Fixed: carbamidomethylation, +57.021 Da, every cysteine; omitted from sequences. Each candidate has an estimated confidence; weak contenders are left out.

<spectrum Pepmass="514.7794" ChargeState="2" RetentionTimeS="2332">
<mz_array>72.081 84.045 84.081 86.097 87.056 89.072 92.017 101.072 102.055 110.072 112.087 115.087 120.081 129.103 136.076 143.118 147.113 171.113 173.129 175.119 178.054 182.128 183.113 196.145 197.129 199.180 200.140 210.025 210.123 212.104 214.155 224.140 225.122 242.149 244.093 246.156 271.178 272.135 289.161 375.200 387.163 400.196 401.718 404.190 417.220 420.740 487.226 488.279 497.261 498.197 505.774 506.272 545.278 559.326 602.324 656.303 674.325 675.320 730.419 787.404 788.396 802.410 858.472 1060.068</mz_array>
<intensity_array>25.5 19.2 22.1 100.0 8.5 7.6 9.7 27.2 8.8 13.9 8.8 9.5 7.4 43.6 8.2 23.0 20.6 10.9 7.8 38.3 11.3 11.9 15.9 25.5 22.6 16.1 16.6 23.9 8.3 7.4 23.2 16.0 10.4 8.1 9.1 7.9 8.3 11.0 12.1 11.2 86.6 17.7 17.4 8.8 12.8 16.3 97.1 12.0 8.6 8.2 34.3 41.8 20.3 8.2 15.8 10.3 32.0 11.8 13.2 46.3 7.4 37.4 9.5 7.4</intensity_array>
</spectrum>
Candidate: QLLEQQNR [almost certain]
Mods: none
Formula: C42H73N15O15
Bond coverage: 6 of 7
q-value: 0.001
Measured neutral mass: 1027.544 Da
Order not fixed by the main ion series: Q1-L2
Labelled peaks: imm(E-18) 84.045, imm(L/I) 86.097, imm(N) 87.056, a1 101.072, imm(E) 102.055, imm(R-17) 112.087, y1 175.119, a2 214.155, b2-18 224.140, b2-17 225.122, b2 242.149, y2-17 272.135, y2 289.161, y3-17 400.196, y3 417.220, prec-18^2 505.774, prec-18^2 iso1 506.272, y4 545.278, y5-18 656.303, y5 674.325, y6 787.404

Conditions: Sample origin: Arabidopsis thaliana. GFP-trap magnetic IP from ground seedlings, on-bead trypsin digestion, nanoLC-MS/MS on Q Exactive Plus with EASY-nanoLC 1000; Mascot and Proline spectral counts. Recorded for this sample: material: seedlings, GFP immunoprecipitate. The digesting enzyme was trypsin. The mass spectrometer was Q Exactive Plus.